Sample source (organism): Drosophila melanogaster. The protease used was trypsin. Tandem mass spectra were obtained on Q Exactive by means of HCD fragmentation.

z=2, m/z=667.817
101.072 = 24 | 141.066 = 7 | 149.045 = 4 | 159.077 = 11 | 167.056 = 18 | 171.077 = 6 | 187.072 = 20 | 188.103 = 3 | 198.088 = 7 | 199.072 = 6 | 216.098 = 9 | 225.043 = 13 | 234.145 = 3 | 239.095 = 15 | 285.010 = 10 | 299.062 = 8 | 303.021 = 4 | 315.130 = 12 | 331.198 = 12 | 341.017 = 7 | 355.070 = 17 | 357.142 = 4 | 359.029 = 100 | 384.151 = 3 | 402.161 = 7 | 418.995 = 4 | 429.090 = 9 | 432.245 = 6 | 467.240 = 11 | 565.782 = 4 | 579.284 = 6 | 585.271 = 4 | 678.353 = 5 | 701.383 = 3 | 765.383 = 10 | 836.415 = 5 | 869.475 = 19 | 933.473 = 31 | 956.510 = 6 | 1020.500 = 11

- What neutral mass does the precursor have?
  Mass (neutral) 1333.619 Da, computed as (m/z − 1.00728) × 2.

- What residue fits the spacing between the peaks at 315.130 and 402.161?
  Taking the difference yields 87.031, in agreement with serine (S), residue mass 87.032.

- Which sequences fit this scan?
  GEQSPASVM(+15.99)TPSK
Est. probability: 0.99

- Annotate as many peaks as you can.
  101.072 Q immonium; 159.077 a2; 187.072 b2; 234.145 y2; 315.130 b3; 331.198 y3; 384.151 b4-H2O; 402.161 b4; 432.245 y4; 467.240 y9++; 565.782 y11-H2O++; 579.284 y5; 678.353 y6; 701.383 y7-CH4SO; 765.383 y7; 836.415 y8; 869.475 y9-CH4SO; 933.473 y9; 956.510 y10-CH4SO; 1020.500 y10

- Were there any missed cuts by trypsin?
  No, none.